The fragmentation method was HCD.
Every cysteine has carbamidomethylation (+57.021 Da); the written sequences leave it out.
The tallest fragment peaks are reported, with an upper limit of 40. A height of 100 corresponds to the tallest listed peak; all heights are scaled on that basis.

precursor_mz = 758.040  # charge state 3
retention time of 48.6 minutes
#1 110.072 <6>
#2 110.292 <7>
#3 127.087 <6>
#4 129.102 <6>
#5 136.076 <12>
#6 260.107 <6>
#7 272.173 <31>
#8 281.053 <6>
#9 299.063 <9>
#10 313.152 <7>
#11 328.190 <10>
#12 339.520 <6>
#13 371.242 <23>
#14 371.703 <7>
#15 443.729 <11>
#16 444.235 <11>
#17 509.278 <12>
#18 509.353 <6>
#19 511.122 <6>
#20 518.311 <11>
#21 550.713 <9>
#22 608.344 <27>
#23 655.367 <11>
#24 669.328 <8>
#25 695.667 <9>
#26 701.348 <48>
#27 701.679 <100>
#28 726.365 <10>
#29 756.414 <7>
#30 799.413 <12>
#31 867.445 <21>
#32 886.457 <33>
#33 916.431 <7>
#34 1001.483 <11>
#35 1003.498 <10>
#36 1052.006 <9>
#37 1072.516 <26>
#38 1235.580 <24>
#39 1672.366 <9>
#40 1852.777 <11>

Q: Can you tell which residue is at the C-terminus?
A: It is arginine (R).

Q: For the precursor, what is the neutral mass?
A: Using (m/z − 1.00728) × 3, the mass is 2271.098 Da.

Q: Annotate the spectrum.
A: 272.173 y_2 | 371.242 y_3 | 518.311 y_4 | 655.367 y_5 | 328.190 y_5^2 | 371.703 y_6^2 | 799.413 y_7 | 886.457 y_8 | 443.729 y_8^2 | 1001.483 y_9 | 1072.516 y_10 | 1235.580 y_11 | 701.348 y_19^3 | 313.152 int. PSQ | 608.344 int. PPSQVV | 110.072 imm H | 136.076 imm Y | 444.235 y_8^2 13C | 701.679 y_19^3 13C

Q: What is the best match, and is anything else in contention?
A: LGPPSQVVMQYADSGSHFVPR
Match confidence: fairly confident
Other contenders: -